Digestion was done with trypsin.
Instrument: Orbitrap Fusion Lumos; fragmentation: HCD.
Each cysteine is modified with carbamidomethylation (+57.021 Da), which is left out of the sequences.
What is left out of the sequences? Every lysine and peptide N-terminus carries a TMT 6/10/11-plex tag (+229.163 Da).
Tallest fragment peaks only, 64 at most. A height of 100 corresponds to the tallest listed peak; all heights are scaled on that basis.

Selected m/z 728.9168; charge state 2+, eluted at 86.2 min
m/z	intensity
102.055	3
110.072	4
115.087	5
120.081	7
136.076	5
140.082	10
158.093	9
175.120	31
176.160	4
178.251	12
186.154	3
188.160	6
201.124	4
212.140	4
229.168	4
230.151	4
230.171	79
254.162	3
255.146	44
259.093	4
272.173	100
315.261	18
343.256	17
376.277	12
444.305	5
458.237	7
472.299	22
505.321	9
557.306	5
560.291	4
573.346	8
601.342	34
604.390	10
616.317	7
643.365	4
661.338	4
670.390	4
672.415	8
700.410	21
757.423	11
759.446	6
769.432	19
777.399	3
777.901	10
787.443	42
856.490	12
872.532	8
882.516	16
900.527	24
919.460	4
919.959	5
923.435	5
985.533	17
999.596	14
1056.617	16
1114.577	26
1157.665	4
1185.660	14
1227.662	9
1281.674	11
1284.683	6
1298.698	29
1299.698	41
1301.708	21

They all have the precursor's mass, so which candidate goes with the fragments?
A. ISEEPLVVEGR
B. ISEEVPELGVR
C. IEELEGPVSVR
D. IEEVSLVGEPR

D

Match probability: 99%
Fragment matches:
- E immonium, 102.055
- y1-NH3, 158.093
- y1, 175.120
- int SL, 201.124
- whole tag, 230.171
- y2-H2O, 254.162
- y2-NH3, 255.146
- int EE, 259.093
- y2, 272.173
- a1, 315.261
- b1, 343.256
- a2, 444.305
- y4, 458.237
- b2, 472.299
- y5, 557.306
- a3, 573.346
- b3, 601.342
- y6, 670.390
- a4, 672.415
- b4, 700.410
- y7, 757.423
- a5, 759.446
- b5-H2O, 769.432
- b5, 787.443
- y8, 856.490
- a6, 872.532
- b6-H2O, 882.516
- b6, 900.527
- y9, 985.533
- b7, 999.596
- b8, 1056.617
- y10, 1114.577
- a9, 1157.665
- b9, 1185.660